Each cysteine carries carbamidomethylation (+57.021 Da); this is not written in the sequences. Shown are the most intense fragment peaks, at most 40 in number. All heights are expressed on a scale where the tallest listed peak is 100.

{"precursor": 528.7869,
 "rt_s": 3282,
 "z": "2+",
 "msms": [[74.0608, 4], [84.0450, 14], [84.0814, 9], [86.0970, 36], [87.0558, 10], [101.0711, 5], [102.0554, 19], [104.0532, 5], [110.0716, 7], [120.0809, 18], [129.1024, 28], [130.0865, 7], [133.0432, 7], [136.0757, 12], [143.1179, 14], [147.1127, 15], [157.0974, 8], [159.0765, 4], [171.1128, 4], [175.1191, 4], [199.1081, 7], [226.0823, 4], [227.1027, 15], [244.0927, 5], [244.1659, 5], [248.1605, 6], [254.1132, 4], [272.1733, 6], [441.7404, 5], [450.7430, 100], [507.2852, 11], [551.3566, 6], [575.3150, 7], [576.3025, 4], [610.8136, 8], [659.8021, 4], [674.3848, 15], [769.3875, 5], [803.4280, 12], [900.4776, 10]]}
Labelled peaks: 74.0608 -> immonium T, 84.0450 -> immonium E-H2O, 84.0814 -> immonium K-NH3, 86.0970 -> immonium L/I, 101.0711 -> immonium Q, 102.0554 -> immonium E, 129.1024 -> a1, 130.0865 -> y1-NH3, 147.1127 -> y1, 157.0974 -> b1, 199.1081 -> internal PE-CO, 227.1027 -> internal PE, 248.1605 -> y2, 441.7404 -> y8-H2O^2, 450.7430 -> y8^2, 575.3150 -> y5, 674.3848 -> y6, 803.4280 -> y7, 900.4776 -> y8
Candidates: {"(+43.01)-LPEVQQATK": "secure"}
Modified residues: carbamylation on the N-terminus; Chemical formula: C45H77N13O16; Mass error: -1.8 ppm; Matched intensity: 69%; Cleavages seen: 6 of 8; Organism: Homo sapiens; Neutral mass: 1055.559 Da; Stretches of unproven order: Q5-A7

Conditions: Organism(s): Homo sapiens. Sample conditions: strain: U2OS; treatment: untreated; time: 0 h; extract: His10-SUMO-2 conjugate purification (denaturing). Peptides were produced with trypsin as the protease. Fragmentation method: HCD.